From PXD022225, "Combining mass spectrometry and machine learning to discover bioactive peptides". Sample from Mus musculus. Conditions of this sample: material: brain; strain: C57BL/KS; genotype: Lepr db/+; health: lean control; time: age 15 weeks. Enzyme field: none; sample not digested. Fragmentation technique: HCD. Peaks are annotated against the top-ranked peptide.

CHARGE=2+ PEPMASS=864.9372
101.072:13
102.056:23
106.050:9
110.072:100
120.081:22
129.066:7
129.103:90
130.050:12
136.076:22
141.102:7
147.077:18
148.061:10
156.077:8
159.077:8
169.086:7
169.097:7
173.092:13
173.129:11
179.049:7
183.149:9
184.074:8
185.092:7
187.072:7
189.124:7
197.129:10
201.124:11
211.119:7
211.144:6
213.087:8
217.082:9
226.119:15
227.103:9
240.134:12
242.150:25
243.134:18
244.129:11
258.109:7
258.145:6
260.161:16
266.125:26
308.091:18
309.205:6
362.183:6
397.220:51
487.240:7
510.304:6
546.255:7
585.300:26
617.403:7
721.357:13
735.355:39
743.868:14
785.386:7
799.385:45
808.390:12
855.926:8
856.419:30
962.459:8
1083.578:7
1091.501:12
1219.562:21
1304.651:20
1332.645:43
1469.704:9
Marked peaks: y2 = 260.161, y3 = 397.220, y4 = 510.304, b5 = 585.300, b8 = 962.459, b9 = 1091.501, b9(2+) = 546.255, b10 = 1219.562, b11 = 1332.645, b12 = 1469.704, b12(2+) = 735.355, b13(2+) = 799.385, y2-H2O = 242.150, y2-NH3 = 243.134, b2-NH3 = 211.119, a11 = 1304.651, precursor-H2O(2+) = 855.926, precursor-NH3(2+) = 856.419, EQ internal = 258.109, HQ internal = 266.125, imm(Q) = 101.072, imm(E) = 102.056, imm(H) = 110.072, imm(F) = 120.081
Candidate sequences:
1. ARELDFTEEQIHQI - confident, 99%
Theoretical neutral mass: 1727.8479 Da
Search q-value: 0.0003
Source protein: Ankyrin-2 (Ank2, Q8C8R3)
Residues: 3541-3554
Taxon: Mus musculus